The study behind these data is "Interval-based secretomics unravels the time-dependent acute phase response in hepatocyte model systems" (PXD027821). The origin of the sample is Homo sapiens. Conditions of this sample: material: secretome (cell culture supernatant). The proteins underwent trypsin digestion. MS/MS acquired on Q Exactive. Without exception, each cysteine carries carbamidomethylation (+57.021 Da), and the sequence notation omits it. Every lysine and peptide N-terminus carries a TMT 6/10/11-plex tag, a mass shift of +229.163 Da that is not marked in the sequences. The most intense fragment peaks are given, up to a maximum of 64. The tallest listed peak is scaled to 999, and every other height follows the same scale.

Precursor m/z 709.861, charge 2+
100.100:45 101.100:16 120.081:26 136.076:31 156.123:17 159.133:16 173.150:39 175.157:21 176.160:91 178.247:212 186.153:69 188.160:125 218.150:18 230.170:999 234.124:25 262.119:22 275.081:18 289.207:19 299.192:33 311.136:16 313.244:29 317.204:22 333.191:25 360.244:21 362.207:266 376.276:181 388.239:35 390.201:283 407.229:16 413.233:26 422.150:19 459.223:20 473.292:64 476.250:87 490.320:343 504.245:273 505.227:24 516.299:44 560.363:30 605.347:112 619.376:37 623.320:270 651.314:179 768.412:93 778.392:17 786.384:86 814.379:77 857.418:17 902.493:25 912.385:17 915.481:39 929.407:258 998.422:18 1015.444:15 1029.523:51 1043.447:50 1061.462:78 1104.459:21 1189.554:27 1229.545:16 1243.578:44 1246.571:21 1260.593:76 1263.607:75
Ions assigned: 120.081 imm F | 136.076 imm Y | 230.170 intact tag | 234.124 internal NF-CO | 262.119 internal NF | 362.207 a1 | 376.276 y1 | 390.201 b1 | 473.292 y2-NH3 | 476.250 a2 | 490.320 y2 | 504.245 b2 | 605.347 y3 | 623.320 a3 | 651.314 b3 | 768.412 y4 | 786.384 a4 | 814.379 b4 | 912.385 b5-NH3 | 915.481 y5 | 929.407 b5 | 1029.523 y6 | 1043.447 b6
Best match: CNFYDNK, probability 99%
Mods: only the fixed ones
Formula: C57[13C]8H97N13[15N]2O18S
Monoisotopic mass: 1417.7066 Da
Protein: Lysosomal protective protein (CTSA, P10619)
Location: 246-252
Protein's organism: Homo sapiens
Residues the ladder does not order: none